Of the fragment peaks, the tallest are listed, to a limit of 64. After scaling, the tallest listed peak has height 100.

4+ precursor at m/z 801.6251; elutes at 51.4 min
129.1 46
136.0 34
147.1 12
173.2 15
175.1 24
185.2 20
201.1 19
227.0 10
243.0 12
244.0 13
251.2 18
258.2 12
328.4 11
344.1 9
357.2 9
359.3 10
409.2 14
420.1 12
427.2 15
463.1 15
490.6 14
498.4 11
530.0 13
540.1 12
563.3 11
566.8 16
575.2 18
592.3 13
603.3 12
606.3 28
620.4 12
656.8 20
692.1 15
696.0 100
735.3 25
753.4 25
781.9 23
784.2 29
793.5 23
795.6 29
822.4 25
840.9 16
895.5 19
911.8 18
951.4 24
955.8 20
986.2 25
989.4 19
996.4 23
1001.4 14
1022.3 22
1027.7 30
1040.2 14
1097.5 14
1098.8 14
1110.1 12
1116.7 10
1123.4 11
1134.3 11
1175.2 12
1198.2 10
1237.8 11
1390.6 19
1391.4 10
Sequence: ILDRLEGQAVNEQAAEPMDTAESEGEASSR (good, 90%)
Modified residues: none
Monoisotopic mass: 3202.4684 Da
Backbone bonds with an ion: 8 of 29
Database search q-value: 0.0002
Observed mass: 3202.471 Da
Peak assignments:
129.1 46 unassigned
136.0 34 unassigned
147.1 12 unassigned
173.2 15 unassigned
175.1 24 y1
185.2 20 unassigned
201.1 19 unassigned
227.0 10 unassigned
243.0 12 unassigned
244.0 13 unassigned
251.2 18 unassigned
258.2 12 unassigned
328.4 11 unassigned
344.1 9 unassigned
357.2 9 unassigned
359.3 10 unassigned
409.2 14 unassigned
420.1 12 y4
427.2 15 unassigned
463.1 15 unassigned
490.6 14 unassigned
498.4 11 b4
530.0 13 unassigned
540.1 12 unassigned
563.3 11 unassigned
566.8 16 unassigned
575.2 18 unassigned
592.3 13 unassigned
603.3 12 unassigned
606.3 28 y6
620.4 12 unassigned
656.8 20 unassigned
692.1 15 unassigned
696.0 100 unassigned
735.3 25 y7
753.4 25 unassigned
781.9 23 unassigned
784.2 29 unassigned
793.5 23 unassigned
795.6 29 unassigned
822.4 25 y8
840.9 16 unassigned
895.5 19 unassigned
911.8 18 unassigned
951.4 24 y9
955.8 20 unassigned
986.2 25 unassigned
989.4 19 unassigned
996.4 23 unassigned
1001.4 14 unassigned
1022.3 22 unassigned
1027.7 30 unassigned
1040.2 14 unassigned
1097.5 14 unassigned
1098.8 14 unassigned
1110.1 12 unassigned
1116.7 10 unassigned
1123.4 11 y11
1134.3 11 unassigned
1175.2 12 unassigned
1198.2 10 unassigned
1237.8 11 unassigned
1390.6 19 unassigned
1391.4 10 unassigned

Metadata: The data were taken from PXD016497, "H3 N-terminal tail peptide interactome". The sample material stems from Xenopus laevis. Recorded for this sample: material: egg extract; extract: biotinylated H3.3 N-terminal tail peptide pull-down, streptavidin beads. The protease here was trypsin. The measurements used Orbitrap Fusion as the mass spectrometer and HCD for fragmentation. Expect fragment mass errors of up to 0.5 m/z.